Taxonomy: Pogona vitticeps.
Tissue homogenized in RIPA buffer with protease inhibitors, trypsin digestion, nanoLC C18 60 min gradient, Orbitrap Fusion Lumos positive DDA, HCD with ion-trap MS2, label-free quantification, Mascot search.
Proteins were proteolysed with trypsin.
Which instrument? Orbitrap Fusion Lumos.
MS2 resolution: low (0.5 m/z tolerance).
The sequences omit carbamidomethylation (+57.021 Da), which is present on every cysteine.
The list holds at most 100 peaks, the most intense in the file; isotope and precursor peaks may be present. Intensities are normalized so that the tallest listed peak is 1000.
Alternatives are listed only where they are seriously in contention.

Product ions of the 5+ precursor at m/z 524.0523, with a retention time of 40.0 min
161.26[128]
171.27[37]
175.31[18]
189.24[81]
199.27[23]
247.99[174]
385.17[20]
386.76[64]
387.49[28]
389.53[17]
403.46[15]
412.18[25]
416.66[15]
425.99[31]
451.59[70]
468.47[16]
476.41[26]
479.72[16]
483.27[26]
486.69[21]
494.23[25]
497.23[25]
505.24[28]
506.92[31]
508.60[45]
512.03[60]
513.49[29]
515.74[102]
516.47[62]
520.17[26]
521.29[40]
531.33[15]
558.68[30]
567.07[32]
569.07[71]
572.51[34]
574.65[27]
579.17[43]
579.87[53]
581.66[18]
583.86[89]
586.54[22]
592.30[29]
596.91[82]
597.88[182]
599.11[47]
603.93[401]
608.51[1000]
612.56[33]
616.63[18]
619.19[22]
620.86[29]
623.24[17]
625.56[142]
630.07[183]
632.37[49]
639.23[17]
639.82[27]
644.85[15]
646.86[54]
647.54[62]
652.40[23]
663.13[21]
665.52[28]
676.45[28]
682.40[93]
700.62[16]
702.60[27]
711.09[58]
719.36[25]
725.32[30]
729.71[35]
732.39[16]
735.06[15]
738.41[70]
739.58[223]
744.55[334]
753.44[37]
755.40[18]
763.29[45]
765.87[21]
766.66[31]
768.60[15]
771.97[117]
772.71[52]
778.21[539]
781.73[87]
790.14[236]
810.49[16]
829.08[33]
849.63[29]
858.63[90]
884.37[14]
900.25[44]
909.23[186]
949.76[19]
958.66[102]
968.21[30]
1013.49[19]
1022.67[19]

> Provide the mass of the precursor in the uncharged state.
Neutral mass = 5 × (m/z − 1.00728) = 2615.225 Da.

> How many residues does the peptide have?
22 residues long.

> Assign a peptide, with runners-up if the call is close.
TSPTGEKVTHTGQVYEEYDYRR
Probability: 0.99

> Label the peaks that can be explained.
790.14,y12++
739.58,y11++
909.23,y14++
771.97,y5
958.66,y15++
515.74,y7++
858.63,y13++ or b16++
596.91,y8++

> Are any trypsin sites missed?
The chain stayed uncut after K7 and R21, which makes 2.

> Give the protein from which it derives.
NADH dehydrogenase [ubiquinone] iron-sulfur protein 6, mitochondrial (NDUFS6, A0A6J0TWA4), residues 40 to 61.

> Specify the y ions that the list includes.
y5, y7, y8, y11, y12, y14 and y15.